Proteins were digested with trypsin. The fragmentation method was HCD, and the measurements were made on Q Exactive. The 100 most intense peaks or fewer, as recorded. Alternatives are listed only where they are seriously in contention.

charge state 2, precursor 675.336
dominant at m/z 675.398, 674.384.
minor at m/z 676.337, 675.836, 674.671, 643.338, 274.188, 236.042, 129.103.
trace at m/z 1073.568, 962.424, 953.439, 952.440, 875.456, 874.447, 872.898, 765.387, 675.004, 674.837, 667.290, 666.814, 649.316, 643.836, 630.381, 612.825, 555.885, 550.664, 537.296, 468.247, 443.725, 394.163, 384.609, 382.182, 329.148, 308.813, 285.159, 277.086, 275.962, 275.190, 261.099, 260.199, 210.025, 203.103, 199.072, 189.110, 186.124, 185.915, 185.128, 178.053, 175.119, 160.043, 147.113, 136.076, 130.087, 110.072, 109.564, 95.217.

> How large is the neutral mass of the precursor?
(m/z − 1.00728) × 2 = 1348.657 Da.

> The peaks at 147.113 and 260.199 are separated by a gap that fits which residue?
The gap is 113.086, which matches leucine or isoleucine (L/I), residue mass 113.084.

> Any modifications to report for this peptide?
Yes. To be listed: oxidation on M1.

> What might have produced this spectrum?
M(ox)EAKDELEQIK (confidence 99%)

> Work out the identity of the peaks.
643.338,precursor-CH4SO++
129.103,y1-H2O
643.836,precursor-CH4SO++ iso1
147.113,y1
962.424,b8
130.087,y1-NH3
874.447,y7
277.086,b2
1073.568,y9
260.199,y2
537.296,y9++
875.456,y7 iso1
666.814,precursor-NH3++
630.381,y5

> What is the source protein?
Ribosomal RNA-processing protein 14 (RRP14, P36080), residues 311 to 321.

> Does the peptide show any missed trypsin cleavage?
Count: 1. Location: after K4.